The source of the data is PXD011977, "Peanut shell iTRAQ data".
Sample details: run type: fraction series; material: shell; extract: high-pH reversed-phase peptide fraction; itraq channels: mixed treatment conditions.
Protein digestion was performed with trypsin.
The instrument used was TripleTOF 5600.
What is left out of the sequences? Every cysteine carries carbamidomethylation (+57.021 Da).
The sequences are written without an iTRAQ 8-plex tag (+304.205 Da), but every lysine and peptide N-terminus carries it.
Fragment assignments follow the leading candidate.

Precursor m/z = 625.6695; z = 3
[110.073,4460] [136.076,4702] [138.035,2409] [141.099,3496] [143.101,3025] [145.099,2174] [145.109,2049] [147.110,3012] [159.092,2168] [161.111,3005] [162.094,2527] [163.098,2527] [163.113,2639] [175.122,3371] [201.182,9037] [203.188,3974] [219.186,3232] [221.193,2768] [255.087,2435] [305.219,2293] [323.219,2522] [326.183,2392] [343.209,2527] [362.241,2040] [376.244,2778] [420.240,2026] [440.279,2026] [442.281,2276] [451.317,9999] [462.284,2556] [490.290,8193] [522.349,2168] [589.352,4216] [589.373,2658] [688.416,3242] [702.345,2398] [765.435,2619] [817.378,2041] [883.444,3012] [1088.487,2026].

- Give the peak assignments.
  175.122 y1, 326.183 y3-NH3, 343.209 y3, 362.241 b1, 442.281 y4, 490.290 b2, 589.352 b3, 817.378 y7, 1088.487 y10

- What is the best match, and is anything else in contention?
  GQVVVGDVDEMVPAR - 0.99

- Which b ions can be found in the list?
  b1, b2 and b3.

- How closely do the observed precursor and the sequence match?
  Theoretical m/z = 625.6698, thus error = -0.4 ppm.

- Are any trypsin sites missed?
  Zero missed sites.